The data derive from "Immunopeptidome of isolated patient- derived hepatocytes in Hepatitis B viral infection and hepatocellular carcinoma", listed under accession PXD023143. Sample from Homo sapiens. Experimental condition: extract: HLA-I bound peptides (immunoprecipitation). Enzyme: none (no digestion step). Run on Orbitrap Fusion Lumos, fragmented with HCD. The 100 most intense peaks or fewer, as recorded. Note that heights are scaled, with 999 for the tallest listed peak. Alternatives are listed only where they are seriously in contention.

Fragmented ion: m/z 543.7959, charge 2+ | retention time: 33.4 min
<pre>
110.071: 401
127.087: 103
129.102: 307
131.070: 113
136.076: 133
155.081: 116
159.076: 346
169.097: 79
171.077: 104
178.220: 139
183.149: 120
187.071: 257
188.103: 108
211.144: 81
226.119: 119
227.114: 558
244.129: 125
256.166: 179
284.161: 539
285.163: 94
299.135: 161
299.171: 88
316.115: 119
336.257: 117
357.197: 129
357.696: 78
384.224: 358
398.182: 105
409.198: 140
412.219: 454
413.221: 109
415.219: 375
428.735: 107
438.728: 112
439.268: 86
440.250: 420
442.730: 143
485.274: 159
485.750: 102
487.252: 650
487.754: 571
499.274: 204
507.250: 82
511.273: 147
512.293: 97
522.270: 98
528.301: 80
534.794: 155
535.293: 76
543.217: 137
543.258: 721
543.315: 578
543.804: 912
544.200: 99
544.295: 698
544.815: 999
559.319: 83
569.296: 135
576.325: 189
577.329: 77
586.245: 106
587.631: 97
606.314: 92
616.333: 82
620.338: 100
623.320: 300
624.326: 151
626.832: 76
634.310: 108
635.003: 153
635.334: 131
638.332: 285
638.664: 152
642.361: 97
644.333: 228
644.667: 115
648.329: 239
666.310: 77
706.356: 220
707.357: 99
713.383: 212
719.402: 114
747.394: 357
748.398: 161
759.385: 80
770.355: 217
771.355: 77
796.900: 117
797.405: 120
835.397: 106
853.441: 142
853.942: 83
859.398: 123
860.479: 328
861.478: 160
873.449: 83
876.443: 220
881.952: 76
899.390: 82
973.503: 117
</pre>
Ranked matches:
1. LPYHHVIHA (prob. 99%)
Chemical formula: C52H75N15O11; Calculated mass: 1085.5770 Da; Precursor error: +0.2 ppm; Bond coverage: 8 of 8; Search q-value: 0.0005; Precursor neutral mass: 1085.577 Da
Fragment matches: 110.071 (imm. H), 136.076 (imm. Y), 183.149 (a2), 211.144 (b2), 227.114 (y2), 357.197 (y6(2+)), 357.696 (y6(2+)+i), 398.182 (int. PYH), 438.728 (y7(2+)), 439.268 (y4), 487.252 (y8(2+)), 487.754 (y8(2+)+i), 499.274 (b8(2+)), 511.273 (b4), 534.794 (parent-18(2+)), 535.293 (parent-18(2+)+i), 576.325 (y5), 577.329 (y5+i), 634.310 (int. PYHHV), 648.329 (b5), 713.383 (y6), 719.402 (a6), 747.394 (b6), 748.398 (b6+i), 860.479 (b7), 861.478 (b7+i), 876.443 (y7), 973.503 (y8)